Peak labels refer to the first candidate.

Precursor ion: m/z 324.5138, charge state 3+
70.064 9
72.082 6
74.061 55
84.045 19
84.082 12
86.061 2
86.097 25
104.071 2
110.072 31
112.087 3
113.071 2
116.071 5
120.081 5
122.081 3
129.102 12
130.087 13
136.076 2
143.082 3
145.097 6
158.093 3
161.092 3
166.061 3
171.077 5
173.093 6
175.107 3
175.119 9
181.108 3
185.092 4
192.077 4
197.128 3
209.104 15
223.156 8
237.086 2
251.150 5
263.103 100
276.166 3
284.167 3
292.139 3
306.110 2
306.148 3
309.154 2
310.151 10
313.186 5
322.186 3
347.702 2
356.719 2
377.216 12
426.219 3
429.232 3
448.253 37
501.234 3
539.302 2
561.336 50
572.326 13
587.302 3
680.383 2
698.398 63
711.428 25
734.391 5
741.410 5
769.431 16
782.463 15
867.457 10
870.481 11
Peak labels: 698.40 = y6; 74.06 = a1; 561.34 = y5; 448.25 = y4; 110.07 = imm. H; 86.10 = imm. L/I; 769.43 = y7; 209.10 = internal-AH; 377.22 = y3; 870.48 = y8; 310.15 = internal-TAH; 175.12 = y1; 223.16 = internal-HL-28; 145.10 = internal-TA-28; 173.09 = internal-TA; 251.15 = internal-HL; 185.09 = b2-18; 175.11 = a2; 181.11 = internal-AH-28; 292.14 = internal-TAH-18; 322.19 = internal-AHL; 112.09 = imm. R-17; 276.17 = y2; 158.09 = y1-17; 680.38 = y6-18
Best candidate: TTAHLATTR (99%)
Modified residues: none; Monoisotopic mass: 970.5196 Da; Mass error: -0.0 ppm; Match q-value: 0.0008; Protein: Three-prime repair exonuclease 1 (TREX1, Q9NSU2); Taxon: Homo sapiens; Precursor neutral mass: 970.520 Da; Stretches of unproven order: none

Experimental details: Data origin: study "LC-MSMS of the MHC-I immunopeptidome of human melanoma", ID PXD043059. The sample was obtained from Homo sapiens. Sample details: extract: MHC class I immunoprecipitated peptides. Keep in mind that nobody digested this sample with a protease before measuring it. What were the spectra measured on? orbitrap.